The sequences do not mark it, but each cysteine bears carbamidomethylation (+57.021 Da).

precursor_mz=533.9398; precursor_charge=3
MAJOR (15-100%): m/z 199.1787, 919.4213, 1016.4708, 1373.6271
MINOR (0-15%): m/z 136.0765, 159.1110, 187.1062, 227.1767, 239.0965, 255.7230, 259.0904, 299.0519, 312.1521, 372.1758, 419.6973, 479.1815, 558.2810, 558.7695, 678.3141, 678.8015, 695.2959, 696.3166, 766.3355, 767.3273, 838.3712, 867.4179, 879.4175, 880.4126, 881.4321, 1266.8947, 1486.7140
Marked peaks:
y8 1016.4708
y11 1373.6271
y7 919.4213
a2 199.1787
y12 1486.7140
y9 2+ 558.2810
internal EE 259.0904
y11-H2O 2+ 678.3141
b2 227.1767
internal IEE 372.1758
y11-NH3 2+ 678.8015
Peptide: LIEEVPPKECTER [0.90]
Modifications: only the fixed ones
Elemental formula: C68H114N18O24S
Theoretical neutral mass: 1598.7974 Da
Matched intensity: 79%
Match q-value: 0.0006
Source protein: NADH dehydrogenase [ubiquinone] iron-sulfur protein 6, mitochondrial (ND-13A, Q9VMU0)
Taxon: Drosophila melanogaster

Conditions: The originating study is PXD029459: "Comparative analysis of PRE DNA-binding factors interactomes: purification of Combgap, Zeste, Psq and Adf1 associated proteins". This one is from Drosophila melanogaster. Affinity purification coupled to mass spectrometry was used to identify proteins associated with four Polycomb Response Element DNA-binding factors (Combgap, Psq, Zeste and Adf1) in Drosophila. Nuclear extracts from S2 cells were immunoprecipitated with polyclonal antibodies against each factor or with non-immune rabbit IgG as a control, each in triplicate. Sample conditions: strain: S2 cells; material: nuclear extract; extract: immunoprecipitation eluate. enzyme=trypsin. MS instrument: Orbitrap Fusion Lumos.